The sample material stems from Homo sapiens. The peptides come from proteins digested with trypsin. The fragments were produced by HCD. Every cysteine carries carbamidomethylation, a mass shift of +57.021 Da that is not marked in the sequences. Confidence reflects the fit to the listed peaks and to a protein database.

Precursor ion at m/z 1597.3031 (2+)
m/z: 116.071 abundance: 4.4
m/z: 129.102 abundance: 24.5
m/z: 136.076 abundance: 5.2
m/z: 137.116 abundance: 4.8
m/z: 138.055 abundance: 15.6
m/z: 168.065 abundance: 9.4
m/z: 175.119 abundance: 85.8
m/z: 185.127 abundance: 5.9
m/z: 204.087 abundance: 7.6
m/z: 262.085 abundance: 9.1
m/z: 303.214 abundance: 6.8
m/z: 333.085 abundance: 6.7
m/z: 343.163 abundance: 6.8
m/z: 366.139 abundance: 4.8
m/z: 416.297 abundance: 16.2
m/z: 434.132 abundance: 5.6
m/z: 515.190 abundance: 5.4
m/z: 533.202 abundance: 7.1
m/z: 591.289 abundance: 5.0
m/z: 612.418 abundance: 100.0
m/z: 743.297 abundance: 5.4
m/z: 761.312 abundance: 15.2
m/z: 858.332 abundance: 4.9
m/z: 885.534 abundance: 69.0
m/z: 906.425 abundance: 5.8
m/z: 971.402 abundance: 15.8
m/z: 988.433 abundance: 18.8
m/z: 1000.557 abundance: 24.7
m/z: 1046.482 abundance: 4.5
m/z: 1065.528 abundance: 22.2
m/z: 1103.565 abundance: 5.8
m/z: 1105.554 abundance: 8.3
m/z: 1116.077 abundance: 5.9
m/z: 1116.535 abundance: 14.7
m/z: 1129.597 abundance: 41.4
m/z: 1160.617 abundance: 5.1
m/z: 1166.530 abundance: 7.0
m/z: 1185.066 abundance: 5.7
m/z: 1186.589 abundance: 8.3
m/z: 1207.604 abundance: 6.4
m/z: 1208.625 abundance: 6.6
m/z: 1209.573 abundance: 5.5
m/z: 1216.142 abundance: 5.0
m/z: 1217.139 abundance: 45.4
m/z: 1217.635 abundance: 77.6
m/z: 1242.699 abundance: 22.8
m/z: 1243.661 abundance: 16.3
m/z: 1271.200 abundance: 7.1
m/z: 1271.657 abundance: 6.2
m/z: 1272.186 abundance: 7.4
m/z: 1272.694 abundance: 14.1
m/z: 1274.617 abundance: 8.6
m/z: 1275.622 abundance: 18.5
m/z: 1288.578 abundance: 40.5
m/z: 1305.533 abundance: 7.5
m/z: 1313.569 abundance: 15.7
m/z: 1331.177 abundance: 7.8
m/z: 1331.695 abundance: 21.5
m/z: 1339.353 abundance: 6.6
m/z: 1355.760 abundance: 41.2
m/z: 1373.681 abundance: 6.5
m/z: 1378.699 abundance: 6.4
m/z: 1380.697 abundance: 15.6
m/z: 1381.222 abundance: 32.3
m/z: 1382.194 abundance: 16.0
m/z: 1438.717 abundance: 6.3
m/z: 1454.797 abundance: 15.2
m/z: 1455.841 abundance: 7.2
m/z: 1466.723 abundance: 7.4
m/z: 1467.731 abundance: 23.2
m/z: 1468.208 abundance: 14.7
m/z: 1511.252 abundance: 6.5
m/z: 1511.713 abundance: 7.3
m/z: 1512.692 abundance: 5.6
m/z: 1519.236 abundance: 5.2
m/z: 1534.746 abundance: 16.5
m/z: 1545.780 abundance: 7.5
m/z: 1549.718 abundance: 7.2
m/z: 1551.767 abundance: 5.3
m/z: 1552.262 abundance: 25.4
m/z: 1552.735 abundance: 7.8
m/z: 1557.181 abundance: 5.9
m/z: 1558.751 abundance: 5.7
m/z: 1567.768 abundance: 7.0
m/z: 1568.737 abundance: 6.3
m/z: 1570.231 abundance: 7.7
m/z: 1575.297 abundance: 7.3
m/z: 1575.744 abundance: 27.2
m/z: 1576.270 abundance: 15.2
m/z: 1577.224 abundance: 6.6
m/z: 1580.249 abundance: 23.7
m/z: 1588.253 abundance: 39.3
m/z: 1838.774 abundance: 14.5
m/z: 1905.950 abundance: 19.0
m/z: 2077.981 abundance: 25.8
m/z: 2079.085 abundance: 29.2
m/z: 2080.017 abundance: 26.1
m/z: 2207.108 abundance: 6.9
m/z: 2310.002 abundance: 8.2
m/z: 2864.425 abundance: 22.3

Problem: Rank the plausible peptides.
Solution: TCGDVLDNLKGDCYQVLIEDCIPVLKR
How sure: very strong
Competing matches: nothing close

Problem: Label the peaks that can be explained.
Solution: 136.076 [imm Y] | 175.119 [y1] | 262.085 [b2] | 303.214 [y2] | 333.085 [int(CGD)] | 343.163 [int(LDN)] | 416.297 [y3] | 434.132 [b4] | 515.190 [b5-H2O] | 533.202 [b5] | 612.418 [y5] | 743.297 [b7-H2O] | 761.312 [b7] | 858.332 [b8-NH3] | 885.534 [y7] | 971.402 [b9-NH3] | 988.433 [b9] | 1000.557 [y8] | 1103.565 [y18^2] | 1116.535 [b10] | 1129.597 [y9] | 1208.625 [y20-NH3^2] | 1217.139 [y20^2] | 1217.635 [y20^2 13C] | 1242.699 [y10] | 1288.578 [b12] | 1331.177 [y22^2] | 1355.760 [y11] | 1466.723 [y25^2] | 1588.253 [precursor-H2O^2] | 1838.774 [b16]

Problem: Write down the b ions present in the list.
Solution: b2, b4, b5, b7, b9, b10, b12 and b16.

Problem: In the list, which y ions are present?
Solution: y1, y2, y3, y5, y7, y8, y9, y10, y11, y18, y20, y22 and y25.

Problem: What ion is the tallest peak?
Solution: mz=612.418; ion=y5; description=the last 5 residues (PVLKR), charge 1+

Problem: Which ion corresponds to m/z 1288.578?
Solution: Peak at m/z 1288.578, assigned b12: the first 12 residues (TCGDVLDNLKGD), charge 1+.